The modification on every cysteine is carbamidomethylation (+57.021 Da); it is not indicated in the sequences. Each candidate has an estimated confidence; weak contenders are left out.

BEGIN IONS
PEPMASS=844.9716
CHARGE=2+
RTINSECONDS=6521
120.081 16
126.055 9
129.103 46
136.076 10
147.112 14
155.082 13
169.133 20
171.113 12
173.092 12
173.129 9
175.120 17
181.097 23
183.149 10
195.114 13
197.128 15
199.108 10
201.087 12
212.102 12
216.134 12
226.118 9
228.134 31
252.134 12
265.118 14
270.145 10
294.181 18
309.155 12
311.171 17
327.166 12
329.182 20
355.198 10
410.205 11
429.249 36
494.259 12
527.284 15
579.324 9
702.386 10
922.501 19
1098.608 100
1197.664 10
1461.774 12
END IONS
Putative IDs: {"VQTYVPWITQQIGR": 0.90}
Modifications: none; Theoretical neutral mass: 1687.9046 Da; Share of listed intensity explained: 33%; Bonds covered: 6 of 13; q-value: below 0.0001; Stretches of unproven order: V1-Q2, P6-I8, T9-G13
Marked peaks:
1098.608: y9
228.134: b2
329.182: b3
311.171: b3-H2O
175.120: y1
1461.774: y12
136.076: imm. Y
1197.664: y10
702.386: y6

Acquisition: The biological source of the sample is Felis catus. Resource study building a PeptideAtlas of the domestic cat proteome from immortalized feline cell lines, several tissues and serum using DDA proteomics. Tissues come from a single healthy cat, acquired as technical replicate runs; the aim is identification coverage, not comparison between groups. Tissue homogenized in 8 M urea, reduced (TCEP), alkylated (iodoacetamide), trypsin digested, C18 cleaned; nanoLC DDA on Q Exactive HF, mostly 4 h gradients, three replicate runs per tissue. Conditions of this sample: material: brain tissue; health: healthy. Protease used: trypsin. These are HCD spectra acquired on Q Exactive HF.